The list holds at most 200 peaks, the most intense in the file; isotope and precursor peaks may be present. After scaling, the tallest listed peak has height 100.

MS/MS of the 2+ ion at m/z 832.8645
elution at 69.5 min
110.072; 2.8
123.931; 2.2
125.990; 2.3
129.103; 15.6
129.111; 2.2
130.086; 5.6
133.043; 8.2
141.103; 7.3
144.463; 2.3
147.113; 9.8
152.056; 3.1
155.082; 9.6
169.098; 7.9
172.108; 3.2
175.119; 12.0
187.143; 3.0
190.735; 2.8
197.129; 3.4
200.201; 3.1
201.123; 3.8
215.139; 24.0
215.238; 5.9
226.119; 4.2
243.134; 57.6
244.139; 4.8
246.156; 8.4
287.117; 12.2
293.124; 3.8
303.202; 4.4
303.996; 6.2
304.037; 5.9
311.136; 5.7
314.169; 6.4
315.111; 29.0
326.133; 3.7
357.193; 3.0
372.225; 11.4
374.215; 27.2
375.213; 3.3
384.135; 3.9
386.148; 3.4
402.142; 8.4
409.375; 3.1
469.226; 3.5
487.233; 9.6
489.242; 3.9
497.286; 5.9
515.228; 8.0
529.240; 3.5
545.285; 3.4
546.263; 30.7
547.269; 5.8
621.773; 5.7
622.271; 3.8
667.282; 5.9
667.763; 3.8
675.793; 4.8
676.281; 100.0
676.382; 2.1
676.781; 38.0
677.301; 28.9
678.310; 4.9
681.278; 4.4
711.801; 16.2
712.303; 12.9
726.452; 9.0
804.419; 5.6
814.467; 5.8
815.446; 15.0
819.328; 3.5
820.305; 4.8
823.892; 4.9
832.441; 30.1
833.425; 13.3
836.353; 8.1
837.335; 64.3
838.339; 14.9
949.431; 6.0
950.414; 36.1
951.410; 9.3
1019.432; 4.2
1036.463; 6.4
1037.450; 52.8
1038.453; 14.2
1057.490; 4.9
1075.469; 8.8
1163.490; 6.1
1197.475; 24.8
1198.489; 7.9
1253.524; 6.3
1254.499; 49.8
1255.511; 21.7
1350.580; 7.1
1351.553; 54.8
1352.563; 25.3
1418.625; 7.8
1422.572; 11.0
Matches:
1. LEAPGC(+57.02)SLC(+57.02)MGN(+0.98)QAR (high, 99%)
Chemical formula: C65H109N21O24S3 | Calculated monoisotopic mass: 1663.7116 Da | Share of listed intensity explained: 72% | Bonds covered: 13 of 14 | Protein match: Aconitate hydratase B (acnB, A0AAI8QH17) | Residues: 768-782 | Species: Helicobacter cinaedi | Precursor neutral mass: 1663.714 Da | Residues whose order the peaks leave open: L1-E2
Explained peaks: C(cam) immonium (133.043), internal AP-CO (141.103), internal PG (155.082), internal AP (169.098), y1+ (175.119), internal SL (201.123), a2+ (215.139), internal APG (226.119), b2+ (243.134), b2+ M+1 (244.139), y2+ (246.156), b3+ (314.169), internal PGC(+57.02) (315.111), y3+ (374.215), internal APGC(+57.02) (386.148), internal PGC(+57.02)S (402.142), y4+ (489.242), internal PGC(+57.02)SL (515.228), y5-NH3+ (529.240), y5+ (546.263), y5+ M+1 (547.269), y12-H2O++ (667.282), y12-NH3++ (667.763), y12++ (676.281), y12++ M+1 (676.781), y6+ (677.301), y6+ M+1 (678.310), y13++ (711.801), y13++ M+1 (712.303), y7-NH3+ (820.305), y7+ (837.335), y7+ M+1 (838.339), y8+ (950.414), y8+ M+1 (951.410), y9-H2O+ (1019.432), y9+ (1037.450), y9+ M+1 (1038.453), y10+ (1197.475), y10+ M+1 (1198.489), y11+ (1254.499), y11+ M+1 (1255.511), y12+ (1351.553), y12+ M+1 (1352.563)

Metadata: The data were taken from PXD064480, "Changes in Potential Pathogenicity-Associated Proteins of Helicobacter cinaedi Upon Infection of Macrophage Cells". Source organism: Helicobacter cinaedi CCUG 18818 = ATCC BAA-847. Recorded for this sample: strain: ATCC BAA-847. Protein digestion was performed with trypsin. Tandem mass spectra were obtained on Q Exactive HF.